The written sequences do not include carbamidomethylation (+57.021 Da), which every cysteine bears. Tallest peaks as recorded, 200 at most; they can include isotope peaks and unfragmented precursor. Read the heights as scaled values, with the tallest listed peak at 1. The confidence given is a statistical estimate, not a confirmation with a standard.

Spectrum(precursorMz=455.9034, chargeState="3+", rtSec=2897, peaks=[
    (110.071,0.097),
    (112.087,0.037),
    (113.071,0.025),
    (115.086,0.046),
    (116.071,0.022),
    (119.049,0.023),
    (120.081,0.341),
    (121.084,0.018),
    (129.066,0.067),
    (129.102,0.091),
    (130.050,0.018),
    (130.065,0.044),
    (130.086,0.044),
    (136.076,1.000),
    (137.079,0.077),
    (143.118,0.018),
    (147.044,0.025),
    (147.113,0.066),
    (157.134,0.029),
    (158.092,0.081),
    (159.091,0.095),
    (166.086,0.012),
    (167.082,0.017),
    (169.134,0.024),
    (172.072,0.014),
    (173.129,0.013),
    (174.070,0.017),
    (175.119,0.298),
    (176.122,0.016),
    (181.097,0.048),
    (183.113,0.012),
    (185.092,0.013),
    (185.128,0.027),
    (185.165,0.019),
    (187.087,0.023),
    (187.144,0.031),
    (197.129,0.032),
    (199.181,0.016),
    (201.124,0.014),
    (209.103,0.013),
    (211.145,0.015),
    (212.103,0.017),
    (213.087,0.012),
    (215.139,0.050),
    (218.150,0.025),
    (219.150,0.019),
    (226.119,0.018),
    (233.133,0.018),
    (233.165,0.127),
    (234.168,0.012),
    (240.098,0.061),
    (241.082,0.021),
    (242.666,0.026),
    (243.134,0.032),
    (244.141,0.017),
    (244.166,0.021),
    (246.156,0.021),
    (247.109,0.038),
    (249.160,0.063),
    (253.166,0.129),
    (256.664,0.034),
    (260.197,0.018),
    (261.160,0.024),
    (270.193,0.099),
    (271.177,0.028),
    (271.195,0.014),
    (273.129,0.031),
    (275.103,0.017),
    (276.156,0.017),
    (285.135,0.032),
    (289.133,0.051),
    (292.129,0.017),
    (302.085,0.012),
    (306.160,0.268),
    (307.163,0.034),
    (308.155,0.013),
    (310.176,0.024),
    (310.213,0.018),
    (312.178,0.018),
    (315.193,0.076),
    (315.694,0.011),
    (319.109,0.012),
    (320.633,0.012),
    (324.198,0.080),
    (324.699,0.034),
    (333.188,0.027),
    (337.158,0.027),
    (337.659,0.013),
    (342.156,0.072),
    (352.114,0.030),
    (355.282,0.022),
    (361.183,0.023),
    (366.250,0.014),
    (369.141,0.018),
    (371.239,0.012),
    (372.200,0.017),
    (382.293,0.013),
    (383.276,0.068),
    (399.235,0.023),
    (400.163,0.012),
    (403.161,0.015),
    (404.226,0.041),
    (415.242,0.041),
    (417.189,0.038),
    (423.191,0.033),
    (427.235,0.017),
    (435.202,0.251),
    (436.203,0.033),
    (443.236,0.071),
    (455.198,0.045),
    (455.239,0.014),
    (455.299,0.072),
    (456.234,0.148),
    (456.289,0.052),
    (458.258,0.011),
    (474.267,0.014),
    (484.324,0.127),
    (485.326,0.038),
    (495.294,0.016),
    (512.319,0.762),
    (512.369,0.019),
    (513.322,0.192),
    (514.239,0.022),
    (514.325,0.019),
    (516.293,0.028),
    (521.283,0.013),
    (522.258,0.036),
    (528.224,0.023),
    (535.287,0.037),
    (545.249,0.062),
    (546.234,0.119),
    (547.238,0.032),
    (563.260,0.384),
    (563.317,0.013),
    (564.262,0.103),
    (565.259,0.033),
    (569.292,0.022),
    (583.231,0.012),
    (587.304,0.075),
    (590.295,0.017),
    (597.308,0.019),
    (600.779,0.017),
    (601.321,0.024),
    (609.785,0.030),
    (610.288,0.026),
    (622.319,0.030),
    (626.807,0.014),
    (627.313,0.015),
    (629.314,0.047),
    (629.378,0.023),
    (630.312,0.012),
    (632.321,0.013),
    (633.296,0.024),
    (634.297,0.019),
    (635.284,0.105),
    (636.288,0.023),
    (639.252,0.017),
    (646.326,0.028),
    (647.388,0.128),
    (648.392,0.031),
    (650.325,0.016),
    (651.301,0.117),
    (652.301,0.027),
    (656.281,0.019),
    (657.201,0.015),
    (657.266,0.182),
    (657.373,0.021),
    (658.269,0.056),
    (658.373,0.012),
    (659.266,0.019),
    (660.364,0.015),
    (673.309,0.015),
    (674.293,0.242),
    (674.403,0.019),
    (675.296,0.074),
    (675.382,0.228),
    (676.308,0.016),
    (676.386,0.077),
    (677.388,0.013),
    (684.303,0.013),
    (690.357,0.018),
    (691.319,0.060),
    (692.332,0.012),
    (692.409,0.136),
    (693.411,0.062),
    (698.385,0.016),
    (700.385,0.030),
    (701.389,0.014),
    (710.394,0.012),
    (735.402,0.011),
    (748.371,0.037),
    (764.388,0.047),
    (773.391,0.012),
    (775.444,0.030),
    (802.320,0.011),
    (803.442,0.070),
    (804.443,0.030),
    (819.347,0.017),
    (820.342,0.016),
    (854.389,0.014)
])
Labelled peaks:
y1 +R 175.119
y2 +M 306.160
y3 +E 435.202
y4 +Q 563.260
y5 +Q 691.319
y6 +Y 854.389
y9²⁺ +RLE 626.807
b2 +IR 270.193
b3 +L 383.276
b4 +E 512.319
b4²⁺ 256.664
b5 +Y 675.382
b6 +Q 803.442
y1-NH3 158.092
y2-NH3 289.133
y3-H2O 417.189
y4-H2O 545.249
y4-NH3 546.234
y4-H2O²⁺ 273.129
y5-H2O 673.309
y5-NH3 674.293
y5-H2O²⁺ 337.158
b2-NH3 253.166
b3-NH3 366.250
b4-NH3 495.294
b5-H2O 657.373
b8-NH3²⁺ 522.258
a3 355.282
a4 484.324
a5 647.388
a6 775.444
internal-LE-CO 215.139
internal-LE 243.134
internal-YQ 292.129
internal-RLE 399.235
immonium R-NH3 112.087
immonium Y 136.076
immonium Y M+1 137.079
y1 M+1 176.122
b2 M+1 271.195
y2 M+1 307.163
y5-H2O²⁺ M+1 337.659
y3 M+1 436.203
a4 M+1 485.326
b4 M+1 513.322
b4 M+2 514.325
y4-NH3 M+1 547.238
y4 M+1 564.262
y9²⁺ M+1 627.313
a5 M+1 648.392
b5-H2O M+1 658.373
y5-NH3 M+1 675.296
b5 M+1 676.386
b5 M+2 677.388
b6 M+1 804.443
Top hit: IRLEYQQEMR
Assignment confidence: confident
Mods: none | Calculated mass: 1364.6871 Da | Mass error: +1.0 ppm | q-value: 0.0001 | Protein: ATP synthase subunit b (atpF, A0A857DMS8) | Residues: 81-90 | Organism: Dehalobacter restrictus | Neutral mass: 1364.688 Da

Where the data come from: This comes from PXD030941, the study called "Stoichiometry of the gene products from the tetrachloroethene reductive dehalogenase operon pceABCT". This sample is of Dehalobacter restrictus origin. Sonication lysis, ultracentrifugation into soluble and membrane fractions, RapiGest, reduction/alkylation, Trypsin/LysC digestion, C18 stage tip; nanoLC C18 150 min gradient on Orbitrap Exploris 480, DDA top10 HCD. Cleaved with trypsin. Peptides were fragmented with HCD and the spectra were recorded on Orbitrap Exploris 480.